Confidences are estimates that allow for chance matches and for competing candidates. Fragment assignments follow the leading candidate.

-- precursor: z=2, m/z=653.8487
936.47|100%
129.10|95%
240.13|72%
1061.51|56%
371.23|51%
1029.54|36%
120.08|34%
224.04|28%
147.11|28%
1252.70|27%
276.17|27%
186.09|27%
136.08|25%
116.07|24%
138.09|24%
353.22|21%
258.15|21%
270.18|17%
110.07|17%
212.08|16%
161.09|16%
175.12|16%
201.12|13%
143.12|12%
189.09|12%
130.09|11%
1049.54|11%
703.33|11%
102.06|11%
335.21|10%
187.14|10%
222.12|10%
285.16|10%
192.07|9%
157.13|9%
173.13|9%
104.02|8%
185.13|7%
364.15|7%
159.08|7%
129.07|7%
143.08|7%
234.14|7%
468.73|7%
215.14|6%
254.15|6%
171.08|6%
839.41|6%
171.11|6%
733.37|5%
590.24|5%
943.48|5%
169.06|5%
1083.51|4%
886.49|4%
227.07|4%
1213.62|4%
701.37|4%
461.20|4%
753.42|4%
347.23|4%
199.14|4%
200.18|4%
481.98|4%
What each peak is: 147.11: y1 +K; 234.14: y2 +S; 347.23: y3 +L; 839.41: y7; 936.47: y8 +P; 468.73: y8²⁺; 1049.54: y9 +L; 258.15: b2 +EK; 371.23: b3 +L; 129.10: y1-H2O; 130.09: y1-NH3; 240.13: b2-H2O; 353.22: b3-H2O; 102.06: a1; 364.15: internal SEF; 461.20: internal PSEF; 590.24: internal PSEFE; 703.33: internal PSEFEL; 120.08: imm. F
Candidates, best first: {"EKLPSEFELSK": "99%"}
Modified residues: none
Matched intensity: 47%
Cleavages seen: 6 of 10
Source protein: Uncharacterized HTH-type transcriptional regulator YmfC (ymfC, O31761)
Species: Bacillus subtilis
Stretches of unproven order: E1-K2, S5-E8

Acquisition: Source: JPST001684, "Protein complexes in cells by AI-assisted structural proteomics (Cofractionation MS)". The specimen is from Bacillus subtilis subsp. subtilis str. 168. The peptides result from digestion with trypsin. Which instrument? Q Exactive.